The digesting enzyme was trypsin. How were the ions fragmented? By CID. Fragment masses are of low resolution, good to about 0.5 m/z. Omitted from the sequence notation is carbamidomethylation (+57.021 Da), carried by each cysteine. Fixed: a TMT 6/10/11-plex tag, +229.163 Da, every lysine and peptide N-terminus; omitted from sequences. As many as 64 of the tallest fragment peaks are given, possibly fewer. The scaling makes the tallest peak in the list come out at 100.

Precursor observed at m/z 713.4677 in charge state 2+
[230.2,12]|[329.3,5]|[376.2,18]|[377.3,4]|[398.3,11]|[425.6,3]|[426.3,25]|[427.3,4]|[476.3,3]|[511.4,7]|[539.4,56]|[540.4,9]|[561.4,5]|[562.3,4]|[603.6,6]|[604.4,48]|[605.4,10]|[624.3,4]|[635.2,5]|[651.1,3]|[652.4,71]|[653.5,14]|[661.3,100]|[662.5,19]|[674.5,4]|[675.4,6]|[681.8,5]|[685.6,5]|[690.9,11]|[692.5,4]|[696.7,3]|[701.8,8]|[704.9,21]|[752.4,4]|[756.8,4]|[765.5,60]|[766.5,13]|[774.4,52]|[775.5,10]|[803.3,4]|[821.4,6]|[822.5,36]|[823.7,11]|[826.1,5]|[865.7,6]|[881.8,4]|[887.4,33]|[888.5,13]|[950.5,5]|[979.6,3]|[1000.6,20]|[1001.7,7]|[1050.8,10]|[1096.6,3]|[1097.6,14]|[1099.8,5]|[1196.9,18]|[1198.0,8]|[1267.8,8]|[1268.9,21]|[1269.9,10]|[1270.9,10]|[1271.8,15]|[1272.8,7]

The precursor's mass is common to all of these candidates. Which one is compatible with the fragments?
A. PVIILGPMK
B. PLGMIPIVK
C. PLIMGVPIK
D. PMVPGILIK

Result: A, PVIILGPMK.

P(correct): 99%
Peak labels:
376.2 y1
604.4 y3
661.3 y4
774.4 y5
887.4 y6
1000.6 y7
1099.8 y8
426.3 b2
539.4 b3
652.4 b4
765.5 b5
822.5 b6
398.3 a2
511.4 a3
377.3 y1 isotope
427.3 b2 isotope
540.4 b3 isotope
605.4 y3 isotope
653.5 b4 isotope
662.5 y4 isotope
766.5 b5 isotope
775.5 y5 isotope
888.5 y6 isotope
1001.7 y7 isotope